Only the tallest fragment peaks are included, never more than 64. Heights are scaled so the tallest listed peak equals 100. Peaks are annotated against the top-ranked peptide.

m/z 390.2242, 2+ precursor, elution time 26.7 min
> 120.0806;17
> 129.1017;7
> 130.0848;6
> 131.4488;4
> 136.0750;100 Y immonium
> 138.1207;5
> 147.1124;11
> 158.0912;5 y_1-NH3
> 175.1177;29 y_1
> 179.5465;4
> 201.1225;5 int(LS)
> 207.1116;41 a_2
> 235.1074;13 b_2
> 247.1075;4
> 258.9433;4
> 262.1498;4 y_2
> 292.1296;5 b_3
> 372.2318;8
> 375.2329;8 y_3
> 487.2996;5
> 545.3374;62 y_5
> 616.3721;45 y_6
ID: YAGLLSR
Conf.: secure, 99%
Close rivals: nothing close
Molecular formula: C35H58N10O10
Calculated mass: 778.4337 Da
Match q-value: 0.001
Protein's organism: Caenorhabditis elegans
Residues the ladder does not order: none

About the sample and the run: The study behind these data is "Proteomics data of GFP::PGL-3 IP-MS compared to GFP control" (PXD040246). Sampled organism(s): Caenorhabditis elegans. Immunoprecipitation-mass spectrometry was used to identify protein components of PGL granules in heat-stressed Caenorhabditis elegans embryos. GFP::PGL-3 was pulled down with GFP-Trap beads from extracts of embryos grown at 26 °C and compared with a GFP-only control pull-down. Recorded for this sample: material: embryos; treatment: heat stress (26 °C); extract: GFP-Trap immunoprecipitation. Protease: trypsin. Acquisition details: instrument Orbitrap Exploris 480, fragmentation HCD.